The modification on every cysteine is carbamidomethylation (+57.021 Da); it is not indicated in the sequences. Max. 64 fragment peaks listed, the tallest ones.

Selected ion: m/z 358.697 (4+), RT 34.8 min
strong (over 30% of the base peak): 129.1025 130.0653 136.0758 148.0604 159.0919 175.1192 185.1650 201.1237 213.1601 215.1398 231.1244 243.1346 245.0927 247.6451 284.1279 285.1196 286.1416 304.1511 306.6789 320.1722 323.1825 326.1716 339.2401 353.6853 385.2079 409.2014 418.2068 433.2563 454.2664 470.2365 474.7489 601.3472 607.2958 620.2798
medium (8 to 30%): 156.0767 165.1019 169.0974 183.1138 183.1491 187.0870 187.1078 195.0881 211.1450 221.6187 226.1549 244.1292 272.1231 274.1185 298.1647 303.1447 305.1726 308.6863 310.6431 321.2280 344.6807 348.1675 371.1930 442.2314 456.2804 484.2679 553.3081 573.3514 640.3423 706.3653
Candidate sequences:
#1 VLGDVIEVHGKHE [99%]
Modifications: none | Matched intensity: 37% | Bonds covered: 9 of 12 | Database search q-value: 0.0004 | Termini: one end was not made by the enzyme | Order not fixed by the main ion series: V1-L2, G3-D4, G10-K11
Assignments:
- y1, 148.0604
- y2, 285.1196
- y4, 470.2365
- y5, 607.2958
- y5++, 304.1511
- y6, 706.3653
- y6++, 353.6853
- y7++, 418.2068
- y8++, 474.7489
- b2, 213.1601
- b4, 385.2079
- y6-H2O++, 344.6807
- y7-H2O++, 409.2014
- a2, 185.1650
- internal GDV, 272.1231
- internal LGD, 286.1416
- internal HGK, 323.1825

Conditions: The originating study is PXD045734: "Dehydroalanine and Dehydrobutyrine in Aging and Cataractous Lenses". The sample under study is from Homo sapiens. Recorded for this sample: material: lens fiber cells; extract: urea-soluble fraction; lens region: inner nucleus. Digest: trypsin. The peptide ions were fragmented by HCD; the mass spectrometer was Q Exactive.